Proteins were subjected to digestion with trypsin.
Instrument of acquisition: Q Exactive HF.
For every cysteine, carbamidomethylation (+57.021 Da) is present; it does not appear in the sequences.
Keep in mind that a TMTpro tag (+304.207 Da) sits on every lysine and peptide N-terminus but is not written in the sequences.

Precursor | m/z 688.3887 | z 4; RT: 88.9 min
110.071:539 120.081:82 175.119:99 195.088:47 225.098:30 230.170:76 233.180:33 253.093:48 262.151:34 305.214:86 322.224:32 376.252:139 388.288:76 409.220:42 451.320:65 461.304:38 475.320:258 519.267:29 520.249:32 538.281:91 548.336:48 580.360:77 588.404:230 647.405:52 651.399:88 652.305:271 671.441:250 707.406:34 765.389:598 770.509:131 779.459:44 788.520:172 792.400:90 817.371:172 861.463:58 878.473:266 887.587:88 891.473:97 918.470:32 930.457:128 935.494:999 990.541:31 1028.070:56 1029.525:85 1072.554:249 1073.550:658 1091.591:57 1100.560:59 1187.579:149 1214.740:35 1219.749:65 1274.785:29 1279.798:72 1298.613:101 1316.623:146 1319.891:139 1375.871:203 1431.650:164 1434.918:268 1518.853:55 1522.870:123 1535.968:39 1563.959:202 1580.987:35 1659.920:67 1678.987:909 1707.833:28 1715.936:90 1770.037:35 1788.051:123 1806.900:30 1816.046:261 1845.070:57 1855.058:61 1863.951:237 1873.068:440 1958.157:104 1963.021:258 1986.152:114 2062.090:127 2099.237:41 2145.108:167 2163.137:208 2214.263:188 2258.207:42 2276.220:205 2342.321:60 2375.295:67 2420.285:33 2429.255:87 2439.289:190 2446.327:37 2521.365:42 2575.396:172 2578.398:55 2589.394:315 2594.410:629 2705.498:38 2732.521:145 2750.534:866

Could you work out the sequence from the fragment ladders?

Precursor: m/z 688.3887; charge: 4+; neutral mass: 2749.526 Da.

y-ion ladder, read starting at the C-terminus, from H2O plus a proton (19.018):
y1 175.119: +156.101 = R
y2 262.151: +87.032 = S
y3 409.220: +147.069 = F
y5 652.305: +243.085 = a gap consistent with D + Q, or E + N, or G + W
y6 765.389: +113.084 = L/I
y7 878.473: +113.084 = L/I
y8 935.494: +57.021 = G
y9 1072.554: +137.060 = H
y10 1187.579: +115.025 = D
y11 1316.623: +129.044 = E
y12 1431.650: +115.027 = D
y13 1863.951: +432.301 = K(+304.21)
y14 1963.021: +99.070 = V
y15 2062.090: +99.069 = V
y16 2163.137: +101.047 = T
y17 2276.220: +113.083 = L/I
y18 2375.295: +99.075 = V
End of the y ladder to MH+: 375.24 = A with the terminal +304.21

From the N-terminus, the b series, with one proton (1.007) as its origin:
b1 376.252: +375.245 = A with the terminal +304.21
b2 475.320: +99.068 = V
b3 588.404: +113.084 = L/I
b5 788.520: +200.116 = a gap consistent with L/I + S, or T + V
b6 887.587: +99.067 = V
b7 1319.891: +432.304 = K(+304.21)
b8 1434.918: +115.027 = D
b9 1563.959: +129.041 = E
b10 1678.987: +115.028 = D
b11 1816.046: +137.059 = H
b12 1873.068: +57.022 = G
b13 1986.152: +113.084 = L/I
b14 2099.237: +113.085 = L/I
b15 2214.263: +115.026 = D
b16 2342.321: +128.058 = Q
From the last b ion to the whole peptide (MH+, less water): 390.20 = a gap, not read here

AVLTVVKDEDHGILDQFSR is the matched peptide, and its calculated mass is 2749.526 Da. The masses do not tell L from I, so that choice is not read from the ladders.

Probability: 99%
What each peak is: {"y1": 175.119, "y2": 262.151, "y3": 409.220, "y5": 652.305, "y6": 765.389, "y7": 878.473, "y8": 935.494, "y9": 1072.554, "y10": 1187.579, "y11": 1316.623, "y12": 1431.650, "y13": 1863.951, "y14": 1963.021, "y15": 2062.090, "y16": 2163.137, "y17": 2276.220, "y18": 2375.295, "b1": 376.252, "b2": 475.320, "b3": 588.404, "b5": 788.520, "b6": 887.587, "b7": 1319.891, "b8": 1434.918, "b9": 1563.959, "b10": 1678.987, "b11": 1816.046, "b12": 1873.068, "b13": 1986.152, "b14": 2099.237, "b15": 2214.263, "b16": 2342.321, "y4-H2O": 519.267, "y4-NH3": 520.249, "y8-NH3": 918.470, "y11-H2O": 1298.613, "y16-H2O": 2145.108, "y16-NH3++": 1073.550, "y17-H2O": 2258.207, "b4-H2O": 671.441, "b5-H2O": 770.509, "b12-H2O": 1855.058, "a9": 1535.968, "a11": 1788.051, "a12": 1845.070, "a13": 1958.157, "prec": 2750.534, "int. HG": 195.088, "int. DH-CO": 225.098, "int. DH": 253.093, "int. KD": 548.336, "int. VKD": 647.405, "int. KDED": 792.400, "imm(H)": 110.071, "imm(F)": 120.081, "cleaved tag": 305.214}